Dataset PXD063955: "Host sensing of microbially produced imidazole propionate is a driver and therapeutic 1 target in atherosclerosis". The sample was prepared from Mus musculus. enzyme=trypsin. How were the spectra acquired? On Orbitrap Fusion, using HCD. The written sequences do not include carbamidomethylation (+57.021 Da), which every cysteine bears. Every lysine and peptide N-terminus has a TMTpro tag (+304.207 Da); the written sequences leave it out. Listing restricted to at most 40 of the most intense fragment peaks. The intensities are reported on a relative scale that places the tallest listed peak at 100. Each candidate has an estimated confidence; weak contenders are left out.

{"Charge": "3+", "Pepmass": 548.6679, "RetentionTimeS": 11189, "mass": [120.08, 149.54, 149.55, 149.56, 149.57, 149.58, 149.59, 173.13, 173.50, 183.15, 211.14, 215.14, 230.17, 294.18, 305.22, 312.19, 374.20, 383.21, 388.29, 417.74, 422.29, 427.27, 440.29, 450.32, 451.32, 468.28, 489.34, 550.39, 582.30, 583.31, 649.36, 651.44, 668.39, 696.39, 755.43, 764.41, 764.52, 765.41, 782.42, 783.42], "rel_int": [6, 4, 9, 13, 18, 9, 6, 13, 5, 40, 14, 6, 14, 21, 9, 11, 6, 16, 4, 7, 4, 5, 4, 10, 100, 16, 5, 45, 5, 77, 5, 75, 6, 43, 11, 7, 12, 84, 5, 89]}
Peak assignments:
183.15,PI-CO internal
211.14,PI internal
215.14,IT internal
294.18,PIT-H2O internal
305.22,whole tag
312.19,PIT internal
422.29,y(5)-H2O++
440.29,a(1)
451.32,y(1)
468.28,b(1)
550.39,y(2)
583.31,b(2)
651.44,y(3)
668.39,a(3)
696.39,b(3)
755.43,a(4)
764.52,y(4)
765.41,b(4)-H2O
783.42,b(4)
Assignment: YDLSPITVK [99%]
Mods: only the fixed ones; Formula: C64[13C]14H128N12[15N]4O21; Error: +1.7 ppm; Intensity explained: 80%; Backbone bonds with an ion: 8 of 8; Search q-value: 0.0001; From protein: Endoplasmic reticulum-Golgi intermediate compartment protein 1 (Ergic1, Q9DC16); Residues: 233-241; Observed mass: 1642.982 Da